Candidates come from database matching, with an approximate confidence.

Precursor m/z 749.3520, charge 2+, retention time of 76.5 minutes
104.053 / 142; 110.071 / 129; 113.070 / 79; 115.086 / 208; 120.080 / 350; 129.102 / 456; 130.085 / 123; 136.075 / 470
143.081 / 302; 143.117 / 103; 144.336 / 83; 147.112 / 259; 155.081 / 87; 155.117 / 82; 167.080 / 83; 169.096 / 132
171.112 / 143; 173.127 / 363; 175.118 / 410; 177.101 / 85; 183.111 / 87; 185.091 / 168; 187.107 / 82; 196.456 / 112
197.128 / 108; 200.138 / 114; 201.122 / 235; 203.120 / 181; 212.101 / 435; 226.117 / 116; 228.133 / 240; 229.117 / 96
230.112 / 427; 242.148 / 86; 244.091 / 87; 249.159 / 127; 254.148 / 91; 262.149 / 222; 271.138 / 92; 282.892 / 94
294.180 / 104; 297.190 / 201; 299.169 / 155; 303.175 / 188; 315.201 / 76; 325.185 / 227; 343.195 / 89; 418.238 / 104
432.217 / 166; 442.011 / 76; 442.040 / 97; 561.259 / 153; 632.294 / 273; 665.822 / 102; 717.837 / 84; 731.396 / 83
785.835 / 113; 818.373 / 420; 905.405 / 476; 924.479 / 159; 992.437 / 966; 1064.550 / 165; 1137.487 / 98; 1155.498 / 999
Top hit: AASIYSSWAEEQR 99%
Modified residues: none
Molecular formula: C65H96N18O23
Explained intensity: 55%
Bonds covered: 11 of 12
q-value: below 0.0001
From protein: Golgi-specific brefeldin A-resistance guanine nucleotide exchange factor 1 (GBF1, A0A671UFB0)
Protein positions: 1514-1526
Observed mass: 1496.689 Da
Order not shown by the fragments: none
Annotation:
* 115.09 = a2
* 136.08 = Imm-Y
* 143.08 = b2
* 173.13 = internal SI-CO
* 175.12 = y1
* 183.11 = internal SI-H2O
* 201.12 = internal SI
* 212.10 = b3-H2O
* 230.11 = b3
* 303.18 = y2
* 315.20 = a4
* 325.19 = b4-H2O
* 343.20 = b4
* 432.22 = y3
* 561.26 = y4
* 632.29 = y5
* 818.37 = y6
* 905.41 = y7
* 992.44 = y8
* 1137.49 = y9-H2O
* 1155.50 = y9

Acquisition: The biological source of the sample is Sparus aurata. Sample conditions: material: skin mucus; treatment: hypoxia. Cleaved with trypsin. Measurements were performed with Q Exactive as the instrument.